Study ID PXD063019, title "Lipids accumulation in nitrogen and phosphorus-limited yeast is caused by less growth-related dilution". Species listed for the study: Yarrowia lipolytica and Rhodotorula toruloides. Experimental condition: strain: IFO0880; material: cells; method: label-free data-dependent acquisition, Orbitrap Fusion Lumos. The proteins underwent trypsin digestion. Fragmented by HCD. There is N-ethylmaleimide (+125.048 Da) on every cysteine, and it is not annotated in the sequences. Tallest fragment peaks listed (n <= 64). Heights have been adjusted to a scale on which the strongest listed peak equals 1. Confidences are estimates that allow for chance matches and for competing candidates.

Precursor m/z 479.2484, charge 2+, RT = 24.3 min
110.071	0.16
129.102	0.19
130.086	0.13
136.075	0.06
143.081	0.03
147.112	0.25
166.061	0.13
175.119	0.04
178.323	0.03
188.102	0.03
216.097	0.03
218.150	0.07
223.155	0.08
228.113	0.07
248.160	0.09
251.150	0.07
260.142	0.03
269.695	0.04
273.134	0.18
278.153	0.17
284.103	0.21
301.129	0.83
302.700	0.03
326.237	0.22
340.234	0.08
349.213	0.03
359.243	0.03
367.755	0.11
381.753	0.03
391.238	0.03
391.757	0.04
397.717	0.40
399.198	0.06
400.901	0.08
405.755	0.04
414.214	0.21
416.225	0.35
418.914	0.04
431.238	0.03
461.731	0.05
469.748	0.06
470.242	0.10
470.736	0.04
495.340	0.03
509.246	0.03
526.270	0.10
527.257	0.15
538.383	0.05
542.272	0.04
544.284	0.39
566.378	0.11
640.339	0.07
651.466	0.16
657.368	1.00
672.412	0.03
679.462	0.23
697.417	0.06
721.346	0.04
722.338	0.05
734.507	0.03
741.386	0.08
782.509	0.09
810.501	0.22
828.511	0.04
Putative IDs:
  YHIQPSGR - 99%
PTMs: none
Intensity explained: 54%
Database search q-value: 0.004
Observed mass: 956.482 Da
Peptide ends: one end was not made by the enzyme
Order not fixed by the main ion series: P5-G7
Peak assignments: 110.071 immonium H | 136.075 immonium Y | 175.119 y1 | 223.155 int HI-CO | 251.150 int HI | 273.134 a2 | 301.129 b2 | 397.717 y7²⁺ | 399.198 y4-NH3 | 414.214 b3 | 416.225 y4 | 470.242 precursor-H2O²⁺ | 470.736 precursor-NH3²⁺ | 526.270 y5-H2O | 527.257 y5-NH3 | 542.272 b4 | 544.284 y5 | 640.339 y6-NH3 | 657.368 y6